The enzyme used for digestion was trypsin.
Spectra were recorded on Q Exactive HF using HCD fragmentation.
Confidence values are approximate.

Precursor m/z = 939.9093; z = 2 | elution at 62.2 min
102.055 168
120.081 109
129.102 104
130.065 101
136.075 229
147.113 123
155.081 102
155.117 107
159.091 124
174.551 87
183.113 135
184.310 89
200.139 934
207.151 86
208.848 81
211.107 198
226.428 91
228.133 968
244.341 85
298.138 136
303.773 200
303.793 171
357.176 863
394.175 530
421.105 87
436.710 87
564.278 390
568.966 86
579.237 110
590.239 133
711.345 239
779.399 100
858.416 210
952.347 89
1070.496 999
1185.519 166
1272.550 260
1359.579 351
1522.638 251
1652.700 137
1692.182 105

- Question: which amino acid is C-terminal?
  K (lysine).

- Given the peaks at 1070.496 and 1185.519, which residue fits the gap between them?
  Observed difference: 115.023. Matching residue: aspartate (D). Residue mass: 115.027.

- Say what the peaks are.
  y1 +K (147.113), y3 +C(+57.02)S (394.175), y5 +GI (564.278), y6 +F (711.345), y7 +F (858.416), y9 +PD (1070.496), y10 +D (1185.519), y11 +S (1272.550), y12 +S (1359.579), y13 +Y (1522.638), b2 +NL (228.133), b3 +E (357.176), y1-H2O (129.102), b2-NH3 (211.107), b5-NH3 (590.239), a2 (200.139), Imm-E (102.055), Imm-F (120.081), Imm-Y (136.075)

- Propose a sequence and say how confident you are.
  NLEYSSDPDFFGIC(+57.02)SK (confidence 99%)

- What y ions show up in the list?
  y1, y3, y5, y6, y7, y9, y10, y11, y12 and y13.